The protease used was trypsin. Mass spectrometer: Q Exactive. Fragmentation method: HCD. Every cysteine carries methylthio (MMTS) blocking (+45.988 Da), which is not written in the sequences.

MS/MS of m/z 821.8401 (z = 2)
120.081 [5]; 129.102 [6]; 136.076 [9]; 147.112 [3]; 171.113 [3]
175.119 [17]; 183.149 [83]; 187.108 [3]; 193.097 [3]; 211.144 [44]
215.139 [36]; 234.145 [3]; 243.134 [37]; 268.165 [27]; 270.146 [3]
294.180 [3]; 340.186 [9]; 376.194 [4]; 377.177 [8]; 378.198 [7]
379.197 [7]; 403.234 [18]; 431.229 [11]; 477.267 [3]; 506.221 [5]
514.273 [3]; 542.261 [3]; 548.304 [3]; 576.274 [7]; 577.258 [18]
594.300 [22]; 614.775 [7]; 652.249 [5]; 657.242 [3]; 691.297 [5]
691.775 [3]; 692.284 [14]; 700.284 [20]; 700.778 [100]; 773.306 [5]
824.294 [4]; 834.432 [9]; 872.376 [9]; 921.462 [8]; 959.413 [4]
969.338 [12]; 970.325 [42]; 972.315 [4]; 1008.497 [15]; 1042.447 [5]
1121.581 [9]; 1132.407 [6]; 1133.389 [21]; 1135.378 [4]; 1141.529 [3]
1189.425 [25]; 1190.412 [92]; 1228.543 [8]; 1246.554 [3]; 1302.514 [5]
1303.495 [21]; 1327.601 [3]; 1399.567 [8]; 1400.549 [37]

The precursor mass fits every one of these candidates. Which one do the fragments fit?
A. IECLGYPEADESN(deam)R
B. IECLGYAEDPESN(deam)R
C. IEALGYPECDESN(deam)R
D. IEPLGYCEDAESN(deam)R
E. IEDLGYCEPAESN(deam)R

D: IEPLGYCEDAESN(deam)R. Tally of matched b and y ions: 7 for A, 6 for B, 6 for C, 14 for D and 7 for E.

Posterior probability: 98%
Identified fragments: 175.119 y1+ +R, 377.177 y3+ +SN(deam), 506.221 y4+ +E, 577.258 y5+ +A, 692.284 y6+ +D, 970.325 y8+ +CE, 1133.389 y9+ +Y, 1190.412 y10+ +G, 1303.495 y11+ +L, 652.249 y11++, 1400.549 y12+ +P, 700.778 y12++, 243.134 b2+ +IE, 340.186 b3+ +P, 691.775 y12-H2O++, 215.139 a2+, 171.113 internal-LG, 183.149 internal-PL-CO, 211.144 internal-PL, 268.165 internal-PLG, 431.229 internal-PLGY, 136.076 Y immonium